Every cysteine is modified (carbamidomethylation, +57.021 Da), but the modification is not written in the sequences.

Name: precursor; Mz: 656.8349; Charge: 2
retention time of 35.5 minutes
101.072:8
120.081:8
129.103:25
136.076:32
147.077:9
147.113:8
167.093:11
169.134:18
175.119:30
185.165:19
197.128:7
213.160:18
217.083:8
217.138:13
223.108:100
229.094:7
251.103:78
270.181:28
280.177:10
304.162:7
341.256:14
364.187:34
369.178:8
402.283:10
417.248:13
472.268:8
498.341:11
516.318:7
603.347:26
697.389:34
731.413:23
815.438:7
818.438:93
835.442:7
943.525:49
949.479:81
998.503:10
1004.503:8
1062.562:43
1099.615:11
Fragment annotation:
y1 +R 175.12
y2 +E 304.16
y3 +I 417.25
y4 +V 516.32
y5 +S 603.35
y6 +Q 731.41
y7 +S 818.44
y8 +M 949.48
y9 +L 1062.56
b2 +SY 251.10
b3 +L 364.19
a2 223.11
int VI-CO 185.17
int VI 213.16
Q immonium 101.07
Y immonium 136.08
Candidate peptides: {"SYLMSQSVIER": "99%"}
Mods: none
Precursor error: +4.5 ppm
Share of listed intensity explained: 65%
From protein: DNA gyrase subunit B (gyrB, A0A1R1JB82)

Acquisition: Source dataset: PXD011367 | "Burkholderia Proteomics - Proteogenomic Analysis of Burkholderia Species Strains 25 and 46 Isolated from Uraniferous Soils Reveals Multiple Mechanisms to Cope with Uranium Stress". Sampled organism(s): Burkholderia sp. H5.7(2011). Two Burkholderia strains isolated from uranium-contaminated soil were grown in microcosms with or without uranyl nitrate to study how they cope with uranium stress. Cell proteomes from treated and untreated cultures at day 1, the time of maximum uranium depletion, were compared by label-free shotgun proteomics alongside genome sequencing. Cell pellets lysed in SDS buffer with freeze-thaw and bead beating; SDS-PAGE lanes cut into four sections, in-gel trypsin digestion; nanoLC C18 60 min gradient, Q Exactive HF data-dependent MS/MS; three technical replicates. Conditions of this sample: strain: SRS-46; genome: SAMN08567954; material: cells; treatment: untreated (no uranium); dose: 0 µM uranium; time: 1 day; medium: 4 M medium with 0.04% yeast extract. The proteins had been digested by trypsin.